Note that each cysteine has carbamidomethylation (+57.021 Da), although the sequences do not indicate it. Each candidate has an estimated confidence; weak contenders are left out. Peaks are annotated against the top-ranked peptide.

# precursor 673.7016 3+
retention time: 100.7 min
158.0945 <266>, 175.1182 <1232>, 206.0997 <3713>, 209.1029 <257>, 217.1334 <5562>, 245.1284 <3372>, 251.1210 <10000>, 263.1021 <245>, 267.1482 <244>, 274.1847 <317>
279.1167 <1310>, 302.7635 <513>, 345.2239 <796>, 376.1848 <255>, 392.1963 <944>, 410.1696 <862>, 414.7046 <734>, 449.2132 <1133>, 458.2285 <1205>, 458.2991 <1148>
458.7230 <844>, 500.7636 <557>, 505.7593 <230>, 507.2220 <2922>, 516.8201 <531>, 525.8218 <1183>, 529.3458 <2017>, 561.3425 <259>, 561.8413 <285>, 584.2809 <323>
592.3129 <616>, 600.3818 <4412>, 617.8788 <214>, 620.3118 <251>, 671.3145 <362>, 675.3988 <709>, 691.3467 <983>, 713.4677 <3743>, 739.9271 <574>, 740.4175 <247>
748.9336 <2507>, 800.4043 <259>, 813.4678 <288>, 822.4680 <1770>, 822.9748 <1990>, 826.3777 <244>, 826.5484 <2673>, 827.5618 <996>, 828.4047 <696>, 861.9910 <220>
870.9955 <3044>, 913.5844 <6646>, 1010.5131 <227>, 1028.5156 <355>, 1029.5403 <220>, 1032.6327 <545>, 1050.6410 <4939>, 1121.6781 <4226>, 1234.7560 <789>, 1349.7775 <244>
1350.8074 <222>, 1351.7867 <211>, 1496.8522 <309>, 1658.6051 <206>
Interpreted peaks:
y(1) +R: 175.1182
y(2) +V: 274.1847
y(3) +A: 345.2239
y(5) +AL: 529.3458
y(6) +A: 600.3818
y(7) +L: 713.4677
y(8) +L: 826.5484
y(9) +S: 913.5844
y(10) +H: 1050.6410
y(10)^2: 525.8218
y(11) +A: 1121.6781
y(11)^2: 561.3425
y(12) +I: 1234.7560
y(12)^2: 617.8788
y(13) +D: 1349.7775
y(13)^2: 675.3988
y(14) +F: 1496.8522
y(14)^2: 748.9336
y(15)^2 +F: 822.4680
y(16)^2 +P: 870.9955
b(2) +MF: 279.1167
y(1)-NH3: 158.0945
y(10)-H2O: 1032.6327
y(10)-H2O^2: 516.8201
y(14)-H2O^2: 739.9271
y(14)-NH3^2: 740.4175
y(15)-H2O^2: 813.4678
y(16)-H2O^2: 861.9910
a(2): 251.1210
internal AH: 209.1029
internal FP-CO: 217.1334
internal FP: 245.1284
internal FD: 263.1021
internal FDI: 376.1848
internal FPF: 392.1963
internal FFD: 410.1696
internal PFFD: 507.2220
internal PFFDI: 620.3118
internal PFFDIA: 691.3467
y(11)^2 13C: 561.8413
y(15)^2 13C: 822.9748
Possible peptides:
* MFPFFDIAHSLLAALAVR - high, 99%
Modifications: none | Molecular formula: C97H147N23O22S | Precursor error: +0.9 ppm | Matched intensity: 83% | Cleavages seen: 15 of 17 | Protein: GH25683p (Dmel\CG4239, Q9VXG9) | Precursor neutral mass: 2018.083 Da

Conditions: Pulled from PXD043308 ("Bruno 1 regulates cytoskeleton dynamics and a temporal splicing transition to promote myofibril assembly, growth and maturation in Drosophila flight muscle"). The sample was sourced from Drosophila melanogaster. Experimental condition: material: flight muscle. The digest was prepared with trypsin. Instrument used: Q Exactive HF. Fragmentation used: HCD.